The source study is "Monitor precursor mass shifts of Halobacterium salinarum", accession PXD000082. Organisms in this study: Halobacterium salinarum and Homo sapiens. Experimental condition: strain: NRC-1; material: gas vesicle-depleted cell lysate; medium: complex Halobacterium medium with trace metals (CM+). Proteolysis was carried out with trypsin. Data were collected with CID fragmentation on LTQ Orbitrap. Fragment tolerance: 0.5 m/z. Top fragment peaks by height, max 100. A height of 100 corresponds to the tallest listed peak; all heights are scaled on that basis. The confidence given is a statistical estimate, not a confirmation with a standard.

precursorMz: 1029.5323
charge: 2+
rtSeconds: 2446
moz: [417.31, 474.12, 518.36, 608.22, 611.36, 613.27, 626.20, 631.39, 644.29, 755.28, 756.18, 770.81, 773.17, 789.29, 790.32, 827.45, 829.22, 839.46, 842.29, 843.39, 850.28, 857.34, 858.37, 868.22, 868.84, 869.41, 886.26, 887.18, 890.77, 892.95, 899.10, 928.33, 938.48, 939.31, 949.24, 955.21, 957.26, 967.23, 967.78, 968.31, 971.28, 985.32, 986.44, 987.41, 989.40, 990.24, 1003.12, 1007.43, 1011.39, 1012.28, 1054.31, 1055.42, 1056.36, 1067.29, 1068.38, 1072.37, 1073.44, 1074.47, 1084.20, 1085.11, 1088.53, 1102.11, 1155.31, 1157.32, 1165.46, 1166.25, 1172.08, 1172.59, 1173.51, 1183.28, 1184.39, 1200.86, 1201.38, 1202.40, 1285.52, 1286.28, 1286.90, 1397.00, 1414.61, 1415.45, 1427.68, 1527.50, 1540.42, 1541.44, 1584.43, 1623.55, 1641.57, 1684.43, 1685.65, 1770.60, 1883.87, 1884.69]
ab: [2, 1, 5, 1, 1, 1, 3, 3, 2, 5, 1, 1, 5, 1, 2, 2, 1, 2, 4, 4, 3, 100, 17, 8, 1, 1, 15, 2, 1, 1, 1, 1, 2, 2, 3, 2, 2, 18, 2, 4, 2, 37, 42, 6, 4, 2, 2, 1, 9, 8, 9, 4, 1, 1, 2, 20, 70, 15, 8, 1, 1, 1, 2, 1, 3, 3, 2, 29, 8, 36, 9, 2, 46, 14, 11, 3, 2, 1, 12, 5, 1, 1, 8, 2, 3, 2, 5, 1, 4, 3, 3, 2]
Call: GTDVTGLEIVSEPELTELR - very high
Precursor mass error: -1.4 ppm; Matched intensity: 74%; Backbone bonds with an ion: 11 of 18; Protein's organism: Halobacterium salinarum; Residues the ladder does not order: G1-V4, T5-L7, P13-E14, L15-T16
Explained peaks: 857.34 [y7]; 1073.44 [y9]; 1201.38 [b12]; 986.44 [y8]; 985.32 [b10]; 1172.59 [y10]; 1072.37 [b11]; 967.23 [b10-H2O]; 858.37 [y7 isotope]; 886.26 [b9]; 1074.47 [y9 isotope]; 1202.40 [b12 isotope]; 1414.61 [y12]; 1285.52 [y11]; 1054.31 [b11-H2O]; 1173.51 [y10 isotope]; 868.22 [b9-H2O]; 987.41 [y8 isotope]; 773.17 [b8]; 1415.45 [y12 isotope]; 1641.57 [b16]; 843.39 [y15++]; 1685.65 [y15]; 626.20 [b7-H2O]; 1883.87 [b18]; 631.39 [y5]; 1770.60 [b17]; 644.29 [b7]; 887.18 [b9 isotope]; 1884.69 [b18 isotope]